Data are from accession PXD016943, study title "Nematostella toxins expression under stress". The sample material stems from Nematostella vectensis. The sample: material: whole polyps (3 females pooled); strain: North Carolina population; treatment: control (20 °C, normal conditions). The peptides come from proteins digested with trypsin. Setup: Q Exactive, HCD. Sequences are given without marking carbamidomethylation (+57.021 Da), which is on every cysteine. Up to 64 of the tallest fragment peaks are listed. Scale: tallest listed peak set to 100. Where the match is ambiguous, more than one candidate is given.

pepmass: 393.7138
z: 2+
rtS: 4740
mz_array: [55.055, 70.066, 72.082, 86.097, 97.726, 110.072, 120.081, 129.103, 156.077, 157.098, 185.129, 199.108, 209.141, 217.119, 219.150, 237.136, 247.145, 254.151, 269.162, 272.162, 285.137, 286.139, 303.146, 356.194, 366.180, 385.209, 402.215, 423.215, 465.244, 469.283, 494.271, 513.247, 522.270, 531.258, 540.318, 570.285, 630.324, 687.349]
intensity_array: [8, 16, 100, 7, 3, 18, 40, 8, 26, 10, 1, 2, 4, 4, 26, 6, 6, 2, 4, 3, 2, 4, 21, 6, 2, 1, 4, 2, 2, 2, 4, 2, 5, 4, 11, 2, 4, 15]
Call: DGLVVFH
Reliability: fairly confident
Modified residues: none
Chemical formula: C37H55N9O10
Calculated monoisotopic mass: 785.4072 Da
Bond coverage: 4 of 6
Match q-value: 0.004
Protein: Uncharacterized protein (NEMVEDRAFT_v1g177548, A7RGF6)
Location: 989-995
Protein's organism: Nematostella vectensis
Neutral mass: 785.413 Da
Peptide ends: one end was not made by the enzyme
Identified fragments:
72.082	imm(V)
86.097	imm(L/I)
110.072	imm(H)
120.081	imm(F)
156.077	y_1
219.150	internal VF-CO
247.145	internal VF
285.137	y_2-H2O
286.139	b_3
303.146	y_2
385.209	b_4
402.215	y_3